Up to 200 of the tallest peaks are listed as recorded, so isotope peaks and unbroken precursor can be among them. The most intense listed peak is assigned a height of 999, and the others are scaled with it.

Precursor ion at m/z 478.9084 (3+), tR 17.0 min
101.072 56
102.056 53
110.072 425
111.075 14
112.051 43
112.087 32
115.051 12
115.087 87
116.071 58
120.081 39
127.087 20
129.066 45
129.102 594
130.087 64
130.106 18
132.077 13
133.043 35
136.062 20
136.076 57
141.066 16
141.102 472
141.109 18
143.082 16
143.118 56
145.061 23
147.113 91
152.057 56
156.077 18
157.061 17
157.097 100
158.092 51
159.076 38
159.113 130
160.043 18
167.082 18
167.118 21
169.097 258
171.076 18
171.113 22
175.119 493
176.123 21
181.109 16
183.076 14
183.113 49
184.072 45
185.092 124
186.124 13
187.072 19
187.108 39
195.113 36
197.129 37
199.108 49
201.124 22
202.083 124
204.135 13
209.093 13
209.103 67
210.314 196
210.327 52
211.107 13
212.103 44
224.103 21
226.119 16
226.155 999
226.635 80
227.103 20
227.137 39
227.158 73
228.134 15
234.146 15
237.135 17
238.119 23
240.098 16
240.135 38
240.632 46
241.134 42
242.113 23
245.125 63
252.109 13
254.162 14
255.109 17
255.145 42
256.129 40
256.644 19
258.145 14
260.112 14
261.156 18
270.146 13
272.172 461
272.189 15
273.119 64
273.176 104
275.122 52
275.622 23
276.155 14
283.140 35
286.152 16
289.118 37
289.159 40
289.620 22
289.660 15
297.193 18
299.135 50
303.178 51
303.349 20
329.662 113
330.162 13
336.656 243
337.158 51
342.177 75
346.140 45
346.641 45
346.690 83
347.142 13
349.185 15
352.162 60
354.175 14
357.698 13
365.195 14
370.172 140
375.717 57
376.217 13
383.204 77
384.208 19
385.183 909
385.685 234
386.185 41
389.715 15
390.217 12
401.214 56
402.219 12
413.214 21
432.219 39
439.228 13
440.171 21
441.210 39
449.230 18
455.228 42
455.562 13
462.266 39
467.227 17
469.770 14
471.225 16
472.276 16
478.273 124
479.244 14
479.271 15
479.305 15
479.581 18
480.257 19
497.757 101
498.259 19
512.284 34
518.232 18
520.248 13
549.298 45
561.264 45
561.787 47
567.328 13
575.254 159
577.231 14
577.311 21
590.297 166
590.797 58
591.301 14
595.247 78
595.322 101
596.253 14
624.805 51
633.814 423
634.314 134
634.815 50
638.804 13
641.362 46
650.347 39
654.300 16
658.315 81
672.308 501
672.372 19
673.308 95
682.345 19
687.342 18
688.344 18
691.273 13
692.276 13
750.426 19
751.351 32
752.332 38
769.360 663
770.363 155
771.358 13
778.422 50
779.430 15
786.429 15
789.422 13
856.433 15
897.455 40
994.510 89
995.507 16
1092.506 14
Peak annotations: 101.072 (int. GA-CO), 112.087 (imm. R-NH3), 115.051 (int. GG), 129.066 (int. GA), 141.102 (a2), 145.061 (int. SG), 157.097 (int. PS-CO), 158.092 (y1-NH3), 167.082 (int. PS-H2O), 167.118 (int. PP-CO), 169.097 (b2), 175.119 (y1), 176.123 (y1 isotope), 184.072 (int. SGG-H2O), 185.092 (int. PS), 195.113 (int. PP), 202.083 (int. SGG), 212.103 (int. PGG), 224.103 (int. PSG-H2O), 226.119 (int. GAP), 226.155 (int. PK), 228.134 (a3), 238.119 (b3-H2O), 242.113 (int. PSG), 256.129 (b3), 273.119 (y2-NH3), 283.140 (int. GGAP), 297.193 (int. APK), 299.135 (int. PSGG), 336.656 (y7^2+), 337.158 (y7^2+ isotope), 342.177 (a5), 352.162 (b5-H2O), 370.172 (b5), 385.183 (y8^2+), 385.685 (y8^2+ isotope), 386.185 (y8^2+ 2nd isotope), 413.214 (a6), 441.210 (b6), 449.230 (y9^2+), 455.228 (y15^3+), 455.562 (y15^3+ isotope), 467.227 (int. PSGGAP), 497.757 (y10^2+), 498.259 (y10^2+ isotope), 518.232 (y5), 520.248 (b7-H2O), 561.787 (y12^2+), 575.254 (y6), 590.297 (y13^2+), 590.797 (y13^2+ isotope), 591.301 (y13^2+ 2nd isotope), 624.805 (y14-H2O^2+), 633.814 (y14^2+), 634.314 (y14^2+ isotope), 634.815 (y14^2+ 2nd isotope), 654.300 (y7-H2O), 672.308 (y7), 673.308 (y7 isotope), 682.345 (y15^2+), 751.351 (y8-H2O), 752.332 (y8-NH3), 769.360 (y8), 770.363 (y8 isotope), 897.455 (y9), 994.510 (y10), 995.507 (y10 isotope)
Candidates:
#1 APSGGAPKPPGGGNDR (0.99)
Chemical formula: C59H95N21O21; Calculated mass: 1433.7011 Da; Intensity explained: 58%; Bonds covered: 12 of 15; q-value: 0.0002; Order taken from the database: G12-D15

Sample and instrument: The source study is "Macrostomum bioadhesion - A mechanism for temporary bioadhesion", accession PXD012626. The sample was taken from Macrostomum lignano. The digesting enzyme was trypsin. Acquired on Q Exactive with HCD.